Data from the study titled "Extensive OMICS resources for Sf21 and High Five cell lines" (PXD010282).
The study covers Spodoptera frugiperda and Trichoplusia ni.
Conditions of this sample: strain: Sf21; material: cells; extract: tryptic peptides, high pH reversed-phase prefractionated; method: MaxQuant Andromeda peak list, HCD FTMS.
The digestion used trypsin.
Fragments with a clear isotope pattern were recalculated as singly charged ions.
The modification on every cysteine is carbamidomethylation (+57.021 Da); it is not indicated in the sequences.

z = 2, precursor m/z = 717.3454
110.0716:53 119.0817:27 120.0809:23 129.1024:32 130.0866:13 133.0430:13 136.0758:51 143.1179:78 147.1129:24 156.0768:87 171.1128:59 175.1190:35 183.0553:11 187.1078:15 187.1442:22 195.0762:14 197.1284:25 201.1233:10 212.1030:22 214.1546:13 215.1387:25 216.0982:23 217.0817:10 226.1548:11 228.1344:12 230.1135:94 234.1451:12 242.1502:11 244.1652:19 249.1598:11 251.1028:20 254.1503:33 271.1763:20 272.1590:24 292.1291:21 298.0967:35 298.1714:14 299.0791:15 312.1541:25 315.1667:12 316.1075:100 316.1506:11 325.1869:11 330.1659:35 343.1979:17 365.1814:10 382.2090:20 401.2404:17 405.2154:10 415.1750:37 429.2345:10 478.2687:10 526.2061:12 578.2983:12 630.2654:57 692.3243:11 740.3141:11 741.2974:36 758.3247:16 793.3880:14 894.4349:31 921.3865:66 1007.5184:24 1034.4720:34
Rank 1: GLTQLYQSQVCH
Probability: 99%
Modified residues: only the fixed ones | Formula: C61H96N18O20S | Theoretical neutral mass: 1432.6769 Da | Explained intensity: 69% | Bond coverage: 9 of 11 | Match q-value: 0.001 | Measured neutral mass: 1432.676 Da | Order taken from the database: G1-L2, S8-Q9
Ion assignments:
m/z 110.07: immonium H
m/z 133.04: immonium C(cam)
m/z 136.08: immonium Y
m/z 143.12: a_2
m/z 156.08: y_1
m/z 171.11: b_2
m/z 187.14: internal-LT-28
m/z 197.13: internal-LT-18
m/z 212.10: internal-TQ-18
m/z 214.15: internal-QL-28
m/z 215.14: internal-LT
m/z 216.10: internal-QS
m/z 228.13: internal-QV
m/z 230.11: internal-TQ
m/z 242.15: internal-QL
m/z 244.17: a_3
m/z 254.15: b_3-18
m/z 272.16: b_3
m/z 292.13: internal-YQ
m/z 298.10: y_2-18
m/z 315.17: internal-SQV
m/z 316.11: y_2
m/z 325.19: internal-LTQ-18
m/z 343.20: internal-LTQ
m/z 382.21: b_4-18
m/z 405.22: internal-QLY
m/z 415.18: y_3
m/z 526.21: y_4-17
m/z 630.27: y_5
m/z 740.31: y_6-18
m/z 741.30: y_6-17
m/z 758.32: y_6
m/z 921.39: y_7
m/z 1034.47: y_8